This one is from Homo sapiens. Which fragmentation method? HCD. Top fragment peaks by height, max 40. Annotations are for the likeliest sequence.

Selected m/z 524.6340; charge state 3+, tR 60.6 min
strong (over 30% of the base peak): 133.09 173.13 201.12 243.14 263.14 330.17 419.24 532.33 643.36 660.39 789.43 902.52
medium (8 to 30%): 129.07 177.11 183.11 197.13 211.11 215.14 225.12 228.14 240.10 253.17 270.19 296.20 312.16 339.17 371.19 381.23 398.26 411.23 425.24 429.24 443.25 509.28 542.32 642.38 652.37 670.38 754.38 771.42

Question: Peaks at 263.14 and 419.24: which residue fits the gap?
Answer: For a gap of 156.10, the match is arginine (R), with residue mass 156.10.

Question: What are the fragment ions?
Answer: y2+ (263.14), y3+ (419.24), y4+ (532.33), y5+ (660.39), y6+ (789.43), y7+ (902.52), b2+ (201.12), b4+ (443.25), b5+ (542.32), b6+ (670.38), y5-NH3+ (643.36), y6-H2O+ (771.42), b2-H2O+ (183.11), b3-H2O+ (296.20), b4-H2O+ (425.24), b6-H2O+ (652.37), a2+ (173.13), internal LE-CO (215.14), internal LE-H2O (225.12), internal VQ (228.14), internal LE (243.14), internal LR (270.19), internal SLE-H2O (312.16), internal SLE (330.17), internal QLE (371.19), internal QLR (398.26), internal SLEV (429.24)

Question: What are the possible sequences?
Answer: ISLEVQLEQLRPF
Confidence: 0.99
Alternative assignments: nothing close

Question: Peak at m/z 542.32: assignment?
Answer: mz=542.32; ion=b5+; description=the first 5 residues (ISLEV), charge 1+

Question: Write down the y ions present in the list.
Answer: y2, y3, y4, y5, y6 and y7.